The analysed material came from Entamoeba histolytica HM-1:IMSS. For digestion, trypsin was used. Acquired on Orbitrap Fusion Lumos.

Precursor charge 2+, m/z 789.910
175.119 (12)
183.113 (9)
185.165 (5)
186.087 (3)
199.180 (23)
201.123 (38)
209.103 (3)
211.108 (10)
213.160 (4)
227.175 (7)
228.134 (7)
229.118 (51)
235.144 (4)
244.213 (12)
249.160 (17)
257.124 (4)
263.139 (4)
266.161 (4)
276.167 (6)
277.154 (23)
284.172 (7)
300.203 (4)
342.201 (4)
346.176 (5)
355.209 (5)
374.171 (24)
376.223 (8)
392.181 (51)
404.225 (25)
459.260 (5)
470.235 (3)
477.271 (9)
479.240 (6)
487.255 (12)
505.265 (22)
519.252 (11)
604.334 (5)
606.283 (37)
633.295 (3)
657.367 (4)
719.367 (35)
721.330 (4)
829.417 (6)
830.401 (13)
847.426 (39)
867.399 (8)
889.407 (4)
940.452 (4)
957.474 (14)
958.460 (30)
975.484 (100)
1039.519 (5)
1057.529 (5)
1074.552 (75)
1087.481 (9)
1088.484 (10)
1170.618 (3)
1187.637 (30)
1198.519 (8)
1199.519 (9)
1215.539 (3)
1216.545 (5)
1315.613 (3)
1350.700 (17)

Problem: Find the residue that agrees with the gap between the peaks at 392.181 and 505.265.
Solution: Difference 113.084, in line with leucine or isoleucine (L/I) (residue mass 113.084).

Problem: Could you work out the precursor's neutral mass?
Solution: The expression (m/z − 1.00728) × 2 evaluates to 1577.805 Da.

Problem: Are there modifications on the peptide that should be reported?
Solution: No modifications to list.

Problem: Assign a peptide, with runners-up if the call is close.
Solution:
1. EVYLVQQLSDQTR (0.99)

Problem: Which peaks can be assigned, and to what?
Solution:
- y1, 175.119
- y2, 276.167
- y3, 404.225
- y4, 519.252
- y5, 606.283
- y6, 719.367
- y7, 847.426
- y8, 975.484
- y9, 1074.552
- y10, 1187.637
- y11, 1350.700
- b2, 229.118
- b3, 392.181
- b4, 505.265
- b5, 604.334
- y7-H2O, 829.417
- y7-NH3, 830.401
- y8-H2O, 957.474
- y8-NH3, 958.460
- y8-H2O++, 479.240
- y9-NH3, 1057.529
- y10-NH3, 1170.618
- b2-H2O, 211.108
- b3-H2O, 374.171
- b4-H2O, 487.255
- a2, 201.123
- a4, 477.271
- internal LV-CO, 185.165
- internal LV, 213.160
- internal VQ, 228.134
- internal VY-CO, 235.144
- internal YL-CO, 249.160
- internal QQ, 257.124
- internal VY, 263.139
- internal YL, 277.154
- internal VYL, 376.223
Further peaks fit a co-eluting peptide: IIGQNTDM(+15.99)YVQGYFSYDAHK (3+), giving b2 227.175, y2 284.172, y3 355.209, y4 470.235, y5 633.295, y7 867.399, b8 889.407, y9 1087.481, y10 1215.539